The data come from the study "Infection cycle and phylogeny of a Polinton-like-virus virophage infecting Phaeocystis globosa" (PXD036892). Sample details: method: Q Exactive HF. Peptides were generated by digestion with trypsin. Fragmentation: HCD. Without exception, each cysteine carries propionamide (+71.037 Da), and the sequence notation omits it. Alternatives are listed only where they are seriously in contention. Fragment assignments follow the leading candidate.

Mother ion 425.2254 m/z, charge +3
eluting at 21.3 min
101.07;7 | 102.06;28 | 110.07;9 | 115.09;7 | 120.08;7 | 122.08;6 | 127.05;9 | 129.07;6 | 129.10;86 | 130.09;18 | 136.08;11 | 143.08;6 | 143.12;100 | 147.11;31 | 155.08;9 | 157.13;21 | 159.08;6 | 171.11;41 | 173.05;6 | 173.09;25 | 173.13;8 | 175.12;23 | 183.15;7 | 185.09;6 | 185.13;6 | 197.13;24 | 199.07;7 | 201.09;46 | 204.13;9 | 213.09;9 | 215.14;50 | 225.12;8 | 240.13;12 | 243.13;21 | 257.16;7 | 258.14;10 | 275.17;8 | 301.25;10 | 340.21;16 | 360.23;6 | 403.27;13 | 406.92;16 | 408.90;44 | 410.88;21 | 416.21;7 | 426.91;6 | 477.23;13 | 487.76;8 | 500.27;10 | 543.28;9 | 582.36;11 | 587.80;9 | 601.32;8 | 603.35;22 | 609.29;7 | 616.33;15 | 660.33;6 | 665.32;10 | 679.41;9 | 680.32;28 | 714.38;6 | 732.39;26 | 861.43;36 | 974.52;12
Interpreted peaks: 147.11 y1, 275.17 y2, 403.27 y3, 603.35 y5, 732.39 y6, 861.43 y7, 974.52 y8, 487.76 y8^2+, 587.80 y10^2+, 171.11 b2, 129.10 y1-18, 130.09 y1-17, 257.16 y2-18, 258.14 y2-17, 714.38 y6-18, 543.28 y9-18^2+, 143.12 a2, 101.07 immonium Q, 102.06 immonium E
Top candidate: VAEIEEAEKQK
Conf.: high
Not ruled out: none
Mods: none | Formula: C54H92N14O21 | Calculated monoisotopic mass: 1272.6561 Da | Error: -1.4 ppm | Cleavages seen: 9 of 10 | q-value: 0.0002 | Neutral mass: 1272.654 Da